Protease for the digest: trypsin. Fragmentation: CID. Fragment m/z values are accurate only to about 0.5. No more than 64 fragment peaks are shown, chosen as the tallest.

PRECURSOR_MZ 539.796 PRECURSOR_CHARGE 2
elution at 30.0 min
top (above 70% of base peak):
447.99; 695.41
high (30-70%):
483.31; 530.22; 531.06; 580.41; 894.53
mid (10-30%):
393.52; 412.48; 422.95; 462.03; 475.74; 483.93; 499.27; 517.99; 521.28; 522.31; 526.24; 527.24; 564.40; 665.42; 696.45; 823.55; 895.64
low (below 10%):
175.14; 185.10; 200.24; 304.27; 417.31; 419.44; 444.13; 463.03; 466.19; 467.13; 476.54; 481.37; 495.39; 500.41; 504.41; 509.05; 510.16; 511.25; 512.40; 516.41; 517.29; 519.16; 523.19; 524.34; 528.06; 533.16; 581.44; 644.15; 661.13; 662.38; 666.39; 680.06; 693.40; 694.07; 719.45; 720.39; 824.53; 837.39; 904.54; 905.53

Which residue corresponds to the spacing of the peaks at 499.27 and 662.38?
Gap 163.11: tyrosine (Y), residue mass 163.06.

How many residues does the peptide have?
9 residues.

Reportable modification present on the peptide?
Negative.

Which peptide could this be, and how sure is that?
IAAKDYIER
Conf.: 99%
Not ruled out: -

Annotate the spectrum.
{"y7++": 447.99, "y5": 695.41, "y8++": 483.31, "parent-H2O++": 531.06, "y4": 580.41, "y7": 894.53, "y6++": 412.48, "y6": 823.55, "y5 M+1": 696.45, "b5": 499.27, "y7 M+1": 895.64, "y4 M+1": 581.44, "y1": 175.14, "b5-H2O": 481.37, "y3": 417.31, "y2": 304.27, "b5 M+1": 500.41, "b2": 185.10, "b6": 662.38, "y6 M+1": 824.53, "b8": 904.54}

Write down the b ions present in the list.
b2, b5, b6 and b8.

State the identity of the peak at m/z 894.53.
Assignment for m/z 894.53: y7, i.e. the last 7 residues (AKDYIER), charge 1+.

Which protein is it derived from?
UDP-glucose:glycoprotein glucosyltransferase 1 (A0A8W8IXA6), residues 607 to 615 (not unique: other genes encoding it, 1).